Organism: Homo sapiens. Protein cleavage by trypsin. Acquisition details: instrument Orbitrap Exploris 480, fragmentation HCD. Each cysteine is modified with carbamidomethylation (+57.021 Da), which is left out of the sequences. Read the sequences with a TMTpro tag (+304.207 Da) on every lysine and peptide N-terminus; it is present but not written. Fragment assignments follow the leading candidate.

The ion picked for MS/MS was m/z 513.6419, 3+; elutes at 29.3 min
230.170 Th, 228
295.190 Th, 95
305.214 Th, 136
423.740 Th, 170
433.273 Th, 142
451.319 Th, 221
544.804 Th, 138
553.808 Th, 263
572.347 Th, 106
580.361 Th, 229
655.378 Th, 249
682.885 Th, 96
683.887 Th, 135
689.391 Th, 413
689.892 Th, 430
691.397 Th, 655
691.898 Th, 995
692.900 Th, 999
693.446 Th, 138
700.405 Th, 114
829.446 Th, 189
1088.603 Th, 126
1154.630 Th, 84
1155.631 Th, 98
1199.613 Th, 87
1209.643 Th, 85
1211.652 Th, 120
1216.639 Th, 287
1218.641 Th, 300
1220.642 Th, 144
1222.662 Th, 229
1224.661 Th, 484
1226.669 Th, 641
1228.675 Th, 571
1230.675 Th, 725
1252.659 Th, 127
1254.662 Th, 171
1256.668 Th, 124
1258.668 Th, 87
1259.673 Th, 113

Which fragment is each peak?
y1	451.32
y2	580.36
y3	693.45
b1	433.27
b2(2+)	295.19
b4(2+)	423.74
b6	1088.60
b6(2+)	544.80
b2-NH3	572.35
b3-NH3	700.41
b4-NH3	829.45
cleaved tag	305.21

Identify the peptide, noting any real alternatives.
QRQELEK [0.99]

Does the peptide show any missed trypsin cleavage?
Count: 1. Location: after R2.

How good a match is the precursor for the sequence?
A theoretical m/z of 513.6431 puts the error at -2.2 ppm.

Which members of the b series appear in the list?
b1, b2, b4 and b6.

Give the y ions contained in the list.
y1, y2 and y3.